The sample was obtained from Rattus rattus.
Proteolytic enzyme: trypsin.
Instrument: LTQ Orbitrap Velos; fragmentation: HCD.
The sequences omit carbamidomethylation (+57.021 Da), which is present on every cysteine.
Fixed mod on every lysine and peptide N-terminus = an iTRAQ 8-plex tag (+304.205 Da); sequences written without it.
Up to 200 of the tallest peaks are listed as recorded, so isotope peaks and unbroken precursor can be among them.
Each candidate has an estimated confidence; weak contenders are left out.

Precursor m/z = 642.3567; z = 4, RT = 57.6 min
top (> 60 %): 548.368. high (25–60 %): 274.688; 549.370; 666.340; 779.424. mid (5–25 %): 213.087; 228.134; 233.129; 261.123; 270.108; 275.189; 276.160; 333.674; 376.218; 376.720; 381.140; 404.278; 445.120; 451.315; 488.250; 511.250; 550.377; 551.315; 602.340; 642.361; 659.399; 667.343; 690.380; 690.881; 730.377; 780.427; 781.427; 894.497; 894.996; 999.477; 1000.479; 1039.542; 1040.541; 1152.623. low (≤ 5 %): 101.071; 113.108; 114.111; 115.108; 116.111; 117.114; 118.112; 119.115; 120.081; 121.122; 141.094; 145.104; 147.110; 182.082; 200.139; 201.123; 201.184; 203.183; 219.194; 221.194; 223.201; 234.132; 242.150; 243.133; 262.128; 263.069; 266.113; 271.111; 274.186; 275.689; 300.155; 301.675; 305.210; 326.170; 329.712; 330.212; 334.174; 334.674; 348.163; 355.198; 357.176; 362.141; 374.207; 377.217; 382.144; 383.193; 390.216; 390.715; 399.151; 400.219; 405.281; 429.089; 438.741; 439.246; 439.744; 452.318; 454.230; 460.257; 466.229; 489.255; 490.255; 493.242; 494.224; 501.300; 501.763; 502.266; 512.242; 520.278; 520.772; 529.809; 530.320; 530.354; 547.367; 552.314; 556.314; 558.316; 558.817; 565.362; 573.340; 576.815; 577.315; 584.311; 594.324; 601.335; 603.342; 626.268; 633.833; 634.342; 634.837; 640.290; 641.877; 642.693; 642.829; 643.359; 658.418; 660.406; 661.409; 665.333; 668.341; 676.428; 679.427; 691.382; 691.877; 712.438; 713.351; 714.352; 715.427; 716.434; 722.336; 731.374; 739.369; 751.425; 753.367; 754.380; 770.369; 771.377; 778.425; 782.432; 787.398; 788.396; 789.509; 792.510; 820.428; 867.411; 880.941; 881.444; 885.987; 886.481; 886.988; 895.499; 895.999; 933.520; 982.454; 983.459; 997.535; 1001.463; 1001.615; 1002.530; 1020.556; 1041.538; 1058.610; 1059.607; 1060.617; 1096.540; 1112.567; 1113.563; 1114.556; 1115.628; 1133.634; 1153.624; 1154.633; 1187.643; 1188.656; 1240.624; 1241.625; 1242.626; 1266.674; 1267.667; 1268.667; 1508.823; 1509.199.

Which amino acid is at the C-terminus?
Lysine, i.e. K.

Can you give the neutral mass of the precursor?
2565.398 Da, i.e. (m/z − 1.00728) × 4.

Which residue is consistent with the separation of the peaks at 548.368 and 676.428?
The gap equals 128.060 and corresponds to glutamine (Q), which has a residue mass of 128.059.

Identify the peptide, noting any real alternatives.
VM[Oxidation]DIPYLNLEGPDLQPK
Estimated probability: 99%

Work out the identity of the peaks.
ion	m/z
immonium Q	101.071
tag reporter	113.108
tag reporter	114.111
tag reporter	115.108
tag reporter	116.111
tag reporter	117.114
tag reporter	118.112
tag reporter	119.115
tag reporter	121.122
int(LN-CO)	200.139
int(PD)	213.087
int(LN)	228.134
int(PY-CO)	233.129
int(PY-CO) isotope	234.132
int(LQ)	242.150
int(LE)	243.133
int(PY)	261.123
int(PY) isotope	262.128
int(M[Oxidation]D)	263.069
int(GPD)	270.108
int(GPD) isotope	271.111
y2²⁺	274.688
y2²⁺ isotope	275.189
y2²⁺ 2nd isotope	275.689
int(LEG)	300.155
tag ion	305.210
int(DIP)	326.170
int(NLE)	357.176
int(IPY)	374.207
int(GPDL)	383.193
int(EGPD)	399.151
b1	404.278
b1 isotope	405.281
y1	451.315
y1 isotope	452.318
int(PDLQ)	454.230
int(PYLN)	488.250
int(PYLN) isotope	489.255
int(PYLN) 2nd isotope	490.255
y6²⁺	501.300
y7²⁺	529.809
y2-H2O	530.354
y2	548.368
y2 isotope	549.370
y2 2nd isotope	550.377
b2	551.315
b2 isotope	552.314
y8²⁺	594.324
int(PYLNL)	601.335
b3-CH4SO	602.340
b3-CH4SO isotope	603.342
precursor⁴⁺	642.361
y3-H2O	658.418
y3-NH3	659.399
y3-NH3 isotope	660.406
y3-NH3 2nd isotope	661.409
b3	666.340
b3 isotope	667.343
b3 2nd isotope	668.341
y3	676.428
b4-CH4SO	715.427
b4-CH4SO isotope	716.434
int(PYLNLE)	730.377
int(PYLNLE) isotope	731.374
a4	751.425
b4	779.424
b4 isotope	780.427
b4 2nd isotope	781.427
b4 3rd isotope	782.432
y4	789.509
y13-NH3²⁺	885.987
y13-NH3²⁺ isotope	886.481
y13-NH3²⁺ 2nd isotope	886.988
y13²⁺	894.497
y13²⁺ isotope	894.996
y13²⁺ 2nd isotope	895.499
y13²⁺ 3rd isotope	895.999
b6	1039.542
b6 isotope	1040.541
b6 2nd isotope	1041.538
y7	1058.610
y7 isotope	1059.607
y7 2nd isotope	1060.617
b7	1152.623
b7 isotope	1153.624
b7 2nd isotope	1154.633
y8	1187.643
y8 isotope	1188.656
b8	1266.674
b8 isotope	1267.667
b8 2nd isotope	1268.667

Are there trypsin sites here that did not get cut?
Missed cleavages: none.

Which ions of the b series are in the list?
b1, b2, b3, b4, b6, b7 and b8.